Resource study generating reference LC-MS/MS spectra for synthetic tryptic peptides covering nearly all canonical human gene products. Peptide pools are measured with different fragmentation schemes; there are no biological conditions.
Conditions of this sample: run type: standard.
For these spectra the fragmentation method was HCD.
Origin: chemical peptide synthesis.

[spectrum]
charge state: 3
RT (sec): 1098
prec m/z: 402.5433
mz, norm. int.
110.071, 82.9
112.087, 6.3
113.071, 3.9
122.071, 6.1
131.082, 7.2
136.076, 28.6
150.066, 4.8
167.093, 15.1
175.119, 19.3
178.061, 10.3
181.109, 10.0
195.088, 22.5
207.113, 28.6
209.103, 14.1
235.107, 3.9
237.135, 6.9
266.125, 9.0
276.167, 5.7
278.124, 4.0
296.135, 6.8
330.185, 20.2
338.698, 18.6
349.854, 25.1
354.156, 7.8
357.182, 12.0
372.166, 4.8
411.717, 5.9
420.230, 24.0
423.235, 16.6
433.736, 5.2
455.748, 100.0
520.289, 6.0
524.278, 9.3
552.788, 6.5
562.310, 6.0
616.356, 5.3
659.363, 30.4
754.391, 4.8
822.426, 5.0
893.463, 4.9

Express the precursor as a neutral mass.
1204.608 Da, from (m/z − 1.00728) × 3.

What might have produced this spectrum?
TGHAYPRFTR
Conf.: confident, 99%

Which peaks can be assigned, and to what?
110.071: Imm-H
112.087: Imm-R-NH3
131.082: a2
136.076: Imm-Y
167.093: int. GH-CO
175.119: y1
181.109: int. HA-CO
195.088: int. GH
207.113: int. AY-CO
209.103: int. HA
235.107: int. AY
266.125: int. GHA
276.167: y2
278.124: b3-H2O
296.135: b3
330.185: y5-NH3²⁺
338.698: y5²⁺
349.854: y8³⁺
372.166: int. HAY
411.717: y6-NH3²⁺
420.230: y6²⁺
423.235: y3
455.748: y7²⁺
524.278: y8²⁺
552.788: y9²⁺
562.310: y4-NH3
659.363: y5-NH3
822.426: y6-NH3
893.463: y7-NH3